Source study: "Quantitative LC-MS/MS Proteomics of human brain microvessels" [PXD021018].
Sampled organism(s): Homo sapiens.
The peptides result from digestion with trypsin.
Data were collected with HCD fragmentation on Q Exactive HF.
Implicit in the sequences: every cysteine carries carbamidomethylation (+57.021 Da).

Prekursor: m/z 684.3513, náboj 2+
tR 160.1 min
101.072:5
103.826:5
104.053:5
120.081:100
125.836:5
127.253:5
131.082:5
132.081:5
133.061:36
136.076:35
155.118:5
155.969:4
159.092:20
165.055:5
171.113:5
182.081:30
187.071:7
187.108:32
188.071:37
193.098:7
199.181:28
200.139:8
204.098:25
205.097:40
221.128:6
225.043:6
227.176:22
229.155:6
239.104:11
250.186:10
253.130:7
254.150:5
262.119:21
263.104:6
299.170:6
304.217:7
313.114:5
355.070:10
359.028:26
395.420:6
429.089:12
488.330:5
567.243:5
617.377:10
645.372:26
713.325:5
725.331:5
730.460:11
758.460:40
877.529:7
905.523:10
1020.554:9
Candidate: RDILFLFDGSAN
Probability correct: 99%
Lower-ranked matches: none found
Backbone bonds with an ion: 6 of 11 | From protein: Collagen alpha-3(VI) chain (COL6A3, P12111) | Organism: Homo sapiens | Observed mass: 1366.688 Da | Peptide ends: one end was not made by the enzyme | Order not fixed by the main ion series: R1-F5, G9-S10
Peaks accounted for:
101.072:5 = ?
103.826:5 = ?
104.053:5 = ?
120.081:100 = imm. F
125.836:5 = ?
127.253:5 = ?
131.082:5 = ?
132.081:5 = ?
133.061:36 = y1+
136.076:35 = ?
155.118:5 = ?
155.969:4 = ?
159.092:20 = ?
165.055:5 = ?
171.113:5 = ?
182.081:30 = ?
187.071:7 = y2-NH3+
187.108:32 = ?
188.071:37 = ?
193.098:7 = ?
199.181:28 = ?
200.139:8 = ?
204.098:25 = y2+
205.097:40 = ?
221.128:6 = ?
225.043:6 = ?
227.176:22 = ?
229.155:6 = ?
239.104:11 = ?
250.186:10 = ?
253.130:7 = ?
254.150:5 = ?
262.119:21 = ?
263.104:6 = ?
299.170:6 = ?
304.217:7 = ?
313.114:5 = ?
355.070:10 = ?
359.028:26 = ?
395.420:6 = ?
429.089:12 = ?
488.330:5 = ?
567.243:5 = ?
617.377:10 = a5+
645.372:26 = b5+
713.325:5 = ?
725.331:5 = ?
730.460:11 = a6+
758.460:40 = b6+
877.529:7 = a7+
905.523:10 = b7+
1020.554:9 = b8+